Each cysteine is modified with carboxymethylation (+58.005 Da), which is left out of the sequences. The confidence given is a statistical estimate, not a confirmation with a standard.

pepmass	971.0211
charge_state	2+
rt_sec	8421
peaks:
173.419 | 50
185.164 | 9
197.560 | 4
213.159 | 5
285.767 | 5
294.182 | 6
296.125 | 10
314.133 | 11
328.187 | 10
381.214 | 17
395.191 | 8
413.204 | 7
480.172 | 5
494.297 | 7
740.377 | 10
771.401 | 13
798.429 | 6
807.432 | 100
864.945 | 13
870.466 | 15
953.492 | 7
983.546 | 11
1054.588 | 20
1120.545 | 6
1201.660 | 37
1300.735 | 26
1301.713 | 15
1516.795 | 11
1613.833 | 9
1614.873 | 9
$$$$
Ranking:
1. VLDPN(deam)TVFALVNYISFK	good
Formula: C93H141N19O26; Monoisotopic mass: 1940.0295 Da; Precursor error: -1.0 ppm; From protein: Alpha-1-antiproteinase (SERPINA1, P34955); Species: Bos taurus; Order not shown by the fragments: V1-L2, N5-T6, N12-Y13, F16-K17
Interpreted peaks:
  185.16 a2
  213.16 b2
  294.18 y2
  296.13 internal-PN(deam)T-H2O
  314.13 internal-PN(deam)T
  328.19 b3
  381.21 y3
  413.20 internal-PN(deam)TV
  494.30 y4
  740.38 b7
  771.40 y6
  798.43 y14-H2O 2+
  807.43 y14 2+
  864.95 y15 2+
  870.47 y7
  983.55 y8
  1054.59 y9
  1201.66 y10
  1300.74 y11
  1516.80 y13
  1613.83 y14

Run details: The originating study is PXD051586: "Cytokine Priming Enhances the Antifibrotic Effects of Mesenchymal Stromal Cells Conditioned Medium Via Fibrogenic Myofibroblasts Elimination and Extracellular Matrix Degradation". The origin of the sample is Homo sapiens. The sample: strain: adipose-derived mesenchymal stromal cells; material: conditioned medium; treatment: none (resting); extract: proteins retained on 3 kDa filter. Digestion was done with trypsin. Acquisition was done on Orbitrap Fusion.